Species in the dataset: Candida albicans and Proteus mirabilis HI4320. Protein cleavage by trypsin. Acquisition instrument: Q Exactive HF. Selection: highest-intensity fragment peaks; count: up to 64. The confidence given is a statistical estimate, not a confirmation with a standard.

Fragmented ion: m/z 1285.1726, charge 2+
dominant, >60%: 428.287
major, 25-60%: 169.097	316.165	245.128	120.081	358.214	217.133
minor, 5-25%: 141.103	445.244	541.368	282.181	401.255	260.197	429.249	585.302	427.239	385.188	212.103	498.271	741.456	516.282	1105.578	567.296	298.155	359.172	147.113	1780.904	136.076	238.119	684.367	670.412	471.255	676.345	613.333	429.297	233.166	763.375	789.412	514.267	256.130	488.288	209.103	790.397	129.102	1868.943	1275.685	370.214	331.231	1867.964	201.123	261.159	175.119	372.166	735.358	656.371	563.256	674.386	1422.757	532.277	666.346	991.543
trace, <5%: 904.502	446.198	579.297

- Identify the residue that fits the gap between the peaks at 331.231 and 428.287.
  Observed 97.056, residue mass 97.053, matched to proline (P).

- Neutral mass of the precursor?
  2568.331 Da; that is (m/z − 1.00728) times 2.

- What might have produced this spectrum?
  APFLSSVSPNFFGINSYAELPAIK, 99%

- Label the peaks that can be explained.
  120.081 is immonium F, 129.102 is y1-18, 136.076 is immonium Y, 141.103 is a2, 147.113 is y1, 169.097 is b2, 201.123 is internal LS, 212.103 is internal PN, 217.133 is internal PF-28, 233.166 is internal FL-28, 245.128 is internal PF, 260.197 is y2, 261.159 is internal FL, 282.181 is internal LPA, 298.155 is b3-18, 316.165 is b3, 331.231 is y3, 358.214 is internal PFL, 359.172 is internal PNF, 401.255 is a4, 428.287 is y4, 429.249 is b4, 445.244 is internal PFLS, 488.288 is a5, 498.271 is b5-18, 516.282 is b5, 532.277 is internal PFLSS, 541.368 is y5, 563.256 is internal PNFFG, 585.302 is b6-18, 670.412 is y6, 676.345 is internal PNFFGI, 684.367 is b7-18, 741.456 is y7, 789.412 is b8, 904.502 is y8, 991.543 is y9, 1105.578 is y10, 1275.685 is y12, 1422.757 is y13, 1780.904 is y16, 1867.964 is y17